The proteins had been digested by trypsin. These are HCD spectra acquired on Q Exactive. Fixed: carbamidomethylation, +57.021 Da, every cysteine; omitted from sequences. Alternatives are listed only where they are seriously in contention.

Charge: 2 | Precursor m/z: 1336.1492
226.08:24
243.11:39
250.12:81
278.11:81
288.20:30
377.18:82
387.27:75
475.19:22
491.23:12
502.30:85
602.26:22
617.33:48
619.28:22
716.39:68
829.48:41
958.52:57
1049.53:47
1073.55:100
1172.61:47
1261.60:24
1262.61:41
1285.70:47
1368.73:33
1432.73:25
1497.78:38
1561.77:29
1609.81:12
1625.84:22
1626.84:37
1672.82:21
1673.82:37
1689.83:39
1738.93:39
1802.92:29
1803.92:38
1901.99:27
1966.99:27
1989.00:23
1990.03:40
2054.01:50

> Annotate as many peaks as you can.
y2: 288.20
y3: 387.27
y4: 502.30
y5: 617.33
y6: 716.39
y7: 829.48
y8: 958.52
y9: 1073.55
y10: 1172.61
y11: 1285.70
y12: 1432.73
y13: 1561.77
y14: 1689.83
y15: 1802.92
b2: 278.11
b3: 377.18
b4: 491.23
b5: 619.28
y12-CH4SO: 1368.73
y13-CH4SO: 1497.78
y14-CH4SO: 1625.84
y14-NH3: 1672.82
y15-CH4SO: 1738.93
y16-CH4SO: 1901.99
b5-NH3: 602.26
a2: 250.12
internal-NQ: 243.11
y14-CH4SO 13C: 1626.84
y14-NH3 13C: 1673.82
y15 13C: 1803.92

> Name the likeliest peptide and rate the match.
NYVNQSYLQEM[Oxidation]LVDEIVDDVLR (confidence 99%)

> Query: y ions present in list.
y2, y3, y4, y5, y6, y7, y8, y9, y10, y11, y12, y13, y14 and y15.